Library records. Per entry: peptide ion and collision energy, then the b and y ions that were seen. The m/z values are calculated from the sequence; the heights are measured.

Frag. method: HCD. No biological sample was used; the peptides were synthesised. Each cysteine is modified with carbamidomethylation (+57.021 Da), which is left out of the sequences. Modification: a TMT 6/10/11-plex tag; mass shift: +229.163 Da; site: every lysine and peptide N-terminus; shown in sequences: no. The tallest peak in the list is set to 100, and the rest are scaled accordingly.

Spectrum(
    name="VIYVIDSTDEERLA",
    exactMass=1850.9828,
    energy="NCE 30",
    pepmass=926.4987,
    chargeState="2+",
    mz_values=[329.239,359.240,442.323,488.283,605.386,617.325,704.454,817.539,825.433,881.975,920.432,932.565,1035.459,1148.543,1235.672,1247.611,1410.675,1523.759],
    intensity_values=[100,21,80,42,49,46,47,29,70,43,84,67,18,28,27,14,36,37],
    label=["b1","y3","b2","y4","b3","y5","b4","b5","b12 2+","b13 2+","y8","b6","y9","y10","b9","y11","y12","y13"]
)

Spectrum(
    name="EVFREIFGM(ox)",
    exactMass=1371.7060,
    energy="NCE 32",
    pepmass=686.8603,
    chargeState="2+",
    mz_values=[166.053,223.075,359.213,370.143,381.229,445.750,458.281,483.227,502.292,575.827,604.337,605.350,761.451,768.371,890.493,915.439,1003.577,1014.508,1207.667],
    intensity_values=[36,47,46,26,21,45,32,5,43,57,100,37,8,4,5,17,12,32,12],
    label=["y1","y2","b1","y3","b4 2+","b5 2+","b2","y4","b6 2+","b7 2+","b8 2+","b3","b4","y6","b5","y7","b6","y8","b8"]
)

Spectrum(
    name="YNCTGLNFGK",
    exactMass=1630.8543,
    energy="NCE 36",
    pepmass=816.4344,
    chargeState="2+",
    mz_values=[376.276,393.234,433.297,507.276,580.366,667.307,694.409,768.355,825.376,864.514,938.460,965.562,1052.503,1125.592,1199.572,1239.635,1256.593],
    intensity_values=[62,77,100,56,74,48,69,42,51,59,59,56,69,34,32,67,21],
    label=["y1","b1","y2","b2","y3","b3","y4","b4","b5","y6","b6","y7","b7","y8","b8","y9","b9"]
)

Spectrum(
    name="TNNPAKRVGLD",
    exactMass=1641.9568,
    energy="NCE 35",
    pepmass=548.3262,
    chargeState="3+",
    mz_values=[134.045,247.129,304.150,331.218,445.261,494.311,542.837,559.304,599.859,620.880,656.880,698.925,727.394,916.578,1084.651],
    intensity_values=[5,8,3,14,24,19,96,100,19,3,30,7,7,3,5],
    label=["y1","y2","y3","b1","b2","y7 2+","y8 2+","b3","y9 2+","b7 2+","y10 2+","b9 2+","b5","y6","b6"]
)

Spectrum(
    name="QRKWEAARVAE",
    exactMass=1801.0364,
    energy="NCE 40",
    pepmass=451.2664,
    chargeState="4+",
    mz_values=[148.060,219.098,257.669,291.201,353.227,358.229,396.241,419.920,443.599,474.267,495.633,514.330,545.304,593.858,616.341,629.377,644.864,664.896,745.384,931.463],
    intensity_values=[64,26,15,5,6,36,37,14,33,12,6,34,34,10,100,13,17,22,59,17],
    label=["y1","y2","b2 2+","b3 3+","b4 3+","b1","b5 3+","b6 3+","b7 3+","y4","b8 3+","b2","y5","b5 2+","y6","b6 2+","y9 2+","b7 2+","y7","y8"]
)

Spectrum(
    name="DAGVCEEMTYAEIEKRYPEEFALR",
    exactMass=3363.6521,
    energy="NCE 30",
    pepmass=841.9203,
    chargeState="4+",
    mz_values=[175.119,345.197,416.234,473.256,506.309,513.294,572.324,594.003,635.351,637.018,660.697,715.051,732.355,748.734,769.438,781.057,792.414,833.959,835.428,861.397,890.501,910.777,931.786,953.791,955.023,983.816,1002.814,1007.495,1024.510,1026.493,1064.187,1072.073,1121.480,1122.597,1188.117,1222.528,1252.638,1317.160],
    intensity_values=[60,30,10,38,20,55,100,25,18,8,5,20,38,32,22,12,32,15,32,58,20,10,12,18,32,8,10,15,12,25,30,67,12,70,35,10,18,12],
    label=["y1","b1","b2","b3","y4","y10 3+","b4","y12 3+","y5","y13 3+","y14 3+","y15 3+","b5","y16 3+","y10 2+","b16 3+","y17 3+","y11 2+","y18 3+","b6","y12 2+","b19 3+","y20 3+","b20 3+","y13 2+","y22 3+","b21 3+","y23 3+","y8","b22 3+","b23 3+","y15 2+","b8","y16 2+","y17 2+","b9","y18 2+","y19 2+"]
)

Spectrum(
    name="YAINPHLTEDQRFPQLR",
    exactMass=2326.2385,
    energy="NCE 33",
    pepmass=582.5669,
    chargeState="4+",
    mz_values=[175.119,393.234,463.258,464.271,472.775,513.314,513.939,519.800,530.288,546.290,556.628,570.324,577.355,634.845,645.333,660.383,680.688,691.398,692.359,701.875,718.383,770.405,788.450,818.931],
    intensity_values=[11,5,14,23,100,9,7,7,5,16,2,5,16,5,25,5,2,39,41,45,2,14,5,14],
    label=["y1","b1","b6 2+","b2","y7 2+","y4","y12 3+","b7 2+","y8 2+","y13 3+","b12 3+","b8 2+","b3","b9 2+","y10 2+","y5","b15 3+","b4","b10 2+","y11 2+","b16 3+","y12 2+","b5","y13 2+"]
)

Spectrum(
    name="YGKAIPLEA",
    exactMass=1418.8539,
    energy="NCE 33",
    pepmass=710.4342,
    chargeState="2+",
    mz_values=[219.098,332.182,393.234,429.234,439.779,496.321,544.847,601.389,665.910,807.513,878.550,991.634,1027.635],
    intensity_values=[2,2,4,21,20,100,5,28,38,3,10,19,2],
    label=["y2","y3","b1","y4","b4 2+","b5 2+","b6 2+","b7 2+","b8 2+","b3","b4","b5","y8"]
)

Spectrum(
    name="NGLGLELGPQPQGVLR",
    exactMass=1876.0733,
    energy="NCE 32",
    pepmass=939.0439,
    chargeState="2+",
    mz_values=[175.119,288.203,344.213,387.271,401.235,444.293,514.319,571.340,572.352,669.404,684.424,767.441,797.463,813.467,894.516,926.551,951.537,983.572,1064.621,1080.625,1193.664,1208.684,1306.748,1363.769,1433.795,1476.853,1533.875,1589.885,1702.969],
    intensity_values=[59,12,60,4,48,18,74,44,8,54,48,1,5,100,41,64,78,44,61,3,33,44,12,48,5,10,26,5,12],
    label=["y1","y2","b1","y3","b2","y4","b3","b4","y5","y6","b5","y15 2+","y7","b6","y8","b7","y9","b8","y10","b9","y11","b10","y12","y13","b12","y14","y15","b14","b15"]
)

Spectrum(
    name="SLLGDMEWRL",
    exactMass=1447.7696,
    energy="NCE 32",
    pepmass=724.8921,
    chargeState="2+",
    mz_values=[132.102,288.203,317.202,430.286,474.282,543.370,600.392,659.345,715.419,734.365,846.459,849.392,906.414,975.502,1019.498,1132.582,1161.581],
    intensity_values=[1,4,25,27,79,23,7,28,100,73,14,2,15,61,12,6,5],
    label=["y1","y2","b1","b2","y3","b3","b4","b9 2+","b5","y5","b6","y6","y7","b7","y8","y9","b8"]
)

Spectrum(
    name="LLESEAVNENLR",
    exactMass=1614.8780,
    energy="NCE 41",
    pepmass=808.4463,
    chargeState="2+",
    mz_values=[175.119,288.203,343.254,402.246,456.338,531.289,585.381,645.331,672.413,744.400,801.456,815.437,872.493,944.480,971.561,1031.512,1085.604,1160.554,1214.647,1273.638,1328.690],
    intensity_values=[81,17,100,34,37,9,41,10,23,9,65,25,53,5,13,22,5,12,3,16,1],
    label=["y1","y2","b1","y3","b2","y4","b3","y5","b4","y6","b5","y7","b6","y8","b7","y9","b8","y10","b9","y11","b10"]
)

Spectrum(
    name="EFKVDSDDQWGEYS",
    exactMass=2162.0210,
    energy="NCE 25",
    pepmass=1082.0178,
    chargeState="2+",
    mz_values=[269.113,359.213,506.281,640.350,641.257,697.864,761.893,769.315,854.933,863.539,883.443,884.342,947.965,962.608,1029.496,1077.635,1086.401,1279.693,1394.720,1522.779],
    intensity_values=[3,6,2,23,8,37,25,9,48,3,21,2,100,4,84,25,7,6,9,2],
    label=["y2","b1","b2","b7 2+","y5","b8 2+","b9 2+","y6","b10 2+","b3","b11 2+","y7","b12 2+","b4","b13 2+","b5","y9","b7","b8","b9"]
)

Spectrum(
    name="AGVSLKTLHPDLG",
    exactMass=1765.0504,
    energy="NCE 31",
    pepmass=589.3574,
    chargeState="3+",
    mz_values=[189.123,301.207,304.150,326.177,401.203,457.297,507.839,538.262,558.363,614.905,683.435],
    intensity_values=[3,1,2,14,45,1,5,3,16,49,100],
    label=["y2","b1","y3","y6 2+","y4","b3","b6 2+","y5","b7 2+","b8 2+","b9 2+"]
)

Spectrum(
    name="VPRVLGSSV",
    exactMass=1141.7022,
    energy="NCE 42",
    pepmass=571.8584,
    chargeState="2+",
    mz_values=[118.086,205.118,292.150,329.239,341.234,349.172,397.776,426.291,462.256,469.803,513.319,561.324,582.393,681.461,717.425,794.545,814.478,851.566,938.598],
    intensity_values=[15,49,4,100,6,2,6,10,3,10,20,2,4,1,2,1,65,2,2],
    label=["y1","y2","y3","b1","b4 2+","y4","b5 2+","b2","y5","b7 2+","b8 2+","y6","b3","b4","y7","b5","y8","b6","b7"]
)